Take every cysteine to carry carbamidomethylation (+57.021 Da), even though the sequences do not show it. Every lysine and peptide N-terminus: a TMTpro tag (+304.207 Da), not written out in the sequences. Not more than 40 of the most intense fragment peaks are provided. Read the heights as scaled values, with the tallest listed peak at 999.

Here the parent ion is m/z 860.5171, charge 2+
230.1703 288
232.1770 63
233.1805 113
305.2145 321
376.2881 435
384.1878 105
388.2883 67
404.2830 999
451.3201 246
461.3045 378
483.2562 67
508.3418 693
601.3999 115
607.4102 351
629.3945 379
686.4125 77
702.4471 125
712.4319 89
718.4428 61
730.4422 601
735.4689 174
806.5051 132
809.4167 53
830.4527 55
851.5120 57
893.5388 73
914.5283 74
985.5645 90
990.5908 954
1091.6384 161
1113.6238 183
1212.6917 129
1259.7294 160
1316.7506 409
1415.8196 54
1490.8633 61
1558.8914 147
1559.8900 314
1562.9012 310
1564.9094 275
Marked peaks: y1 at 451.3201; y2 at 508.3418; y3 at 607.4102; y4 at 735.4689; y5 at 806.5051; y6 at 893.5388; y7 at 990.5908; y8 at 1091.6384; y10 at 1259.7294; y11 at 1316.7506; b1 at 404.2830; b2 at 461.3045; b4 at 629.3945; b5 at 730.4422; b7 at 914.5283; b8 at 985.5645; b9 at 1113.6238; b10 at 1212.6917; y4-NH3 at 718.4428; b5-H2O at 712.4319; a1 at 376.2881; a4 at 601.3999; a5 at 702.4471; precursor-H2O^2 at 851.5120; PSAQ internal at 384.1878; PSAQV internal at 483.2562; cleaved tag at 305.2145
Hits:
1) VGPATPSAQVGK (prob. 99%)
Theoretical neutral mass: 1719.0176 Da; Mass error: +1.2 ppm; Explained intensity: 80%; Bonds covered: 10 of 11; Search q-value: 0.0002; Organism: Homo sapiens; Measured neutral mass: 1719.020 Da; Residues whose order the peaks leave open: P3-A4

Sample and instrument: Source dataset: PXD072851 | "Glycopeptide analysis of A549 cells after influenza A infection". Recorded for this sample: organism: Homo sapiens; influenza A virus; strain: A549; material: cells; fraction: F14. Proteolytic enzyme: trypsin. Fragmented using HCD.